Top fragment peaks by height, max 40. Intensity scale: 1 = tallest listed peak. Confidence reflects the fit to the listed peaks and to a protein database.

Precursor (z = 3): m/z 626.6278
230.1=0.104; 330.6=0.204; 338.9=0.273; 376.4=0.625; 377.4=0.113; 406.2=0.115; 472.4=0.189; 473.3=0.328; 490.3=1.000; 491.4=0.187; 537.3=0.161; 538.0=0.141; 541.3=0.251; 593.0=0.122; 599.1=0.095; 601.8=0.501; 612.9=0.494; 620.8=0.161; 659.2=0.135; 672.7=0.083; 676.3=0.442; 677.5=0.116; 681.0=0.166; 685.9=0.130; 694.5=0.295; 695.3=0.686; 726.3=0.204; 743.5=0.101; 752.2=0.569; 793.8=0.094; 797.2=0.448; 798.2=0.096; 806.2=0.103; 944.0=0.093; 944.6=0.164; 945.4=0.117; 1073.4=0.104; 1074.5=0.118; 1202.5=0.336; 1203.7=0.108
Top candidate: HEEMAQAFEEWNK[TMT6plex], probability 0.99
Precursor mass error: -0.1 ppm; Explained intensity: 71%; Backbone bonds with an ion: 8 of 12; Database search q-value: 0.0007
Labelled peaks:
490.3,y2
695.3,b11^2+
376.4,y1
752.2,b12^2+
601.8,b10^2+
797.2,b7
676.3,y3 or y9^2+
1202.5,b10
338.9,y3^2+
541.3,y6^2+
726.3,b6
491.4,y2 M+1
944.6,b8
620.8,parent-18^3+
537.3,b9^2+
685.9,b11-18^2+
593.0,b10-18^2+
945.4,b8 M+1
377.4,y1 M+1
1203.7,b10 M+1
1073.4,b9
806.2,y11^2+
798.2,b7 M+1

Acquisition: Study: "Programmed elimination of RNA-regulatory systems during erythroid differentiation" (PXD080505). The study's record names Homo sapiens and Mus musculus. Experimental condition: material: sorted blood reticulocytes; method: TMT multiplexed, SPS-MS3 with FAIMS; fraction: BPRP fraction 06. Proteolysis was carried out with trypsin. Fragmentation used: CID. Expect fragment mass errors of up to 0.5 m/z.